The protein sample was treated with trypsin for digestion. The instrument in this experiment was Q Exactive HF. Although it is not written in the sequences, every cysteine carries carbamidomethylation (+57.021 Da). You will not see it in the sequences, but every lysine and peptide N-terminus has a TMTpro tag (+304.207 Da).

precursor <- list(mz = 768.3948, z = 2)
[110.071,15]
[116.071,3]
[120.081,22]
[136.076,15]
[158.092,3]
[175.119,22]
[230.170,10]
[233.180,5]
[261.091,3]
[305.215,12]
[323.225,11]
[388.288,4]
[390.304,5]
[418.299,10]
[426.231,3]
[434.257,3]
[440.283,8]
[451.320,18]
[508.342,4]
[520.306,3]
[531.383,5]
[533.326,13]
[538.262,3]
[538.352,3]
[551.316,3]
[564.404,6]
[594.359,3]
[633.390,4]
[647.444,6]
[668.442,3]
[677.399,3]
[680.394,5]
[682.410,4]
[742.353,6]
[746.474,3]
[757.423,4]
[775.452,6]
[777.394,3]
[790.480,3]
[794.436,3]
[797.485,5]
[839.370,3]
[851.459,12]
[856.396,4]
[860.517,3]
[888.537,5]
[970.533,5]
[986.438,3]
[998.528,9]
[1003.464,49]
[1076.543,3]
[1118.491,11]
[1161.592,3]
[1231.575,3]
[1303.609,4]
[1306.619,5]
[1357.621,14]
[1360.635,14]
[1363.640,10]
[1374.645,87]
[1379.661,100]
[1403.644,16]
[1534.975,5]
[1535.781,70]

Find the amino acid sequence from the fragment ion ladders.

A neutral mass of 1534.775 Da follows from the precursor at m/z 768.3948 with charge 2+.

y series | from C-terminus | start H2O + H+ (19.018):
y1 175.119: +156.101 = R
y 538.262: +363.143 = a stretch that the mass alone does not identify
y 742.353: +204.091 = a mass that would fit F + G
y 856.396: +114.043 = N
y 1003.464: +147.068 = F
y 1118.491: +115.027 = D
From the final y ion to the whole peptide (MH+): 417.29 = L/I with the terminal +304.21

b ladder, starting at 1.007 for a proton, read from the N-terminus:
b1 418.299: +417.292 = L/I with the terminal +304.21
b2 533.326: +115.027 = D
b3 680.394: +147.068 = F
b4 794.436: +114.042 = N
b5 851.459: +57.023 = G
b6 998.528: +147.069 = F
b7 1161.592: +163.064 = Y
Last b -> MH+ - H2O (whole peptide): 356.18 = a stretch that the mass alone does not identify

From b 1161.592, y 175.119 and the neutral mass: 200.08 = a mass that would fit A + E

Putting the steps together: LDFNGFY<200.08>R. This is not a full sequence. L stands for leucine or isoleucine, which have the same mass.

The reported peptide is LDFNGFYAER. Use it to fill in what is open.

200.08 = AE (calculated 200.080)
Calculated mass 1534.774 Da; observed 1534.775 Da.

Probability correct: 0.99
Peak assignments:
- 175.119: y1
- 538.262: y4
- 742.353: y6
- 856.396: y7
- 1003.464: y8
- 1118.491: y9
- 418.299: b1
- 533.326: b2
- 680.394: b3
- 794.436: b4
- 851.459: b5
- 998.528: b6
- 1161.592: b7
- 158.092: y1-NH3
- 839.370: y7-NH3
- 986.438: y8-NH3
- 390.304: a1
- 970.533: a6
- 1535.781: prec
- 120.081: imm F
- 136.076: imm Y
- 305.215: whole tag